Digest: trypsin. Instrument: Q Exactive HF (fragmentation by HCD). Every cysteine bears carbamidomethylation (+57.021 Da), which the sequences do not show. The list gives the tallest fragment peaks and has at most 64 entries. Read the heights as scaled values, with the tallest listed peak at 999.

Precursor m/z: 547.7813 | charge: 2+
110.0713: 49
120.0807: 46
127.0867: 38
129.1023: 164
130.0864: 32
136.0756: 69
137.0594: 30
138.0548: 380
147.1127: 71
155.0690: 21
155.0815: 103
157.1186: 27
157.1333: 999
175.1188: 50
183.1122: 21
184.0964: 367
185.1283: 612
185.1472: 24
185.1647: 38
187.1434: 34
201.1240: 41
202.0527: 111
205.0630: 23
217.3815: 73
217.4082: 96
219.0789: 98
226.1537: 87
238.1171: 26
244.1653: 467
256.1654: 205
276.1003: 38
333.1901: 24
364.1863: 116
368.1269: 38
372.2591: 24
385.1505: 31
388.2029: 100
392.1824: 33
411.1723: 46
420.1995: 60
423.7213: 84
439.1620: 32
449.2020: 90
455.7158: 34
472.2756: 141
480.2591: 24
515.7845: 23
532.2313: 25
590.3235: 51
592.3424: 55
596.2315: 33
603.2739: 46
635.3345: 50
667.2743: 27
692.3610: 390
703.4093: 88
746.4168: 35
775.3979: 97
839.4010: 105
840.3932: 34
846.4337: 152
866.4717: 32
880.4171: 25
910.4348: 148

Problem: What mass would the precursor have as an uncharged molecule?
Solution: Subtract 1.00728 from the m/z and multiply the result by 2: 1093.548 Da.

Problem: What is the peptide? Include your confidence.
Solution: ALAM(ox)GYK(succ)PK, 0.99

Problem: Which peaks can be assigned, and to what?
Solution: 157.1333 (a2+) | 185.1283 (b2+) | 244.1653 (y2+) | 692.3610 (y5+) | 256.1654 (b3+) | 129.1023 (y1-H2O+) | 846.4337 (y7-CH4SO+) | 910.4348 (y7+) | 472.2756 (y3+) | 364.1863 (int YK(succ)-CO) | 839.4010 (y6+) | 388.2029 (y6-CH4SO++) | 219.0789 (int AM(ox)) | 775.3979 (y6-CH4SO+) | 449.2020 (int GYK(succ)) | 226.1537 (y2-H2O+) | 423.7213 (y7-CH4SO++) | 147.1127 (y1+) | 136.0756 (imm(Y)) | 420.1995 (y6++) | 635.3345 (y4+) | 368.1269 (int M(ox)GY) | 276.1003 (int AM(ox)G) | 455.7158 (y7++) | 392.1824 (int YK(succ)) | 439.1620 (int AM(ox)GY) | 130.0864 (y1-NH3+) | 515.7845 (p-CH4SO++) | 205.0630 (int M(ox)G)

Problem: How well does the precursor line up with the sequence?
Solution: The theoretical value, m/z 547.7812, yields a relative error of +0.2 ppm.

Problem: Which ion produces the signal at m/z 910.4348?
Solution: The peak at m/z 910.4348 belongs to y7+, i.e. the last 7 residues (AMGYKPK), charge 1+.

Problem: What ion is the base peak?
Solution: The peak at m/z 157.1333 is a2+: the first 2 residues (AL), charge 1+, minus CO.

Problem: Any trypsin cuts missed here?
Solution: No missed cleavages.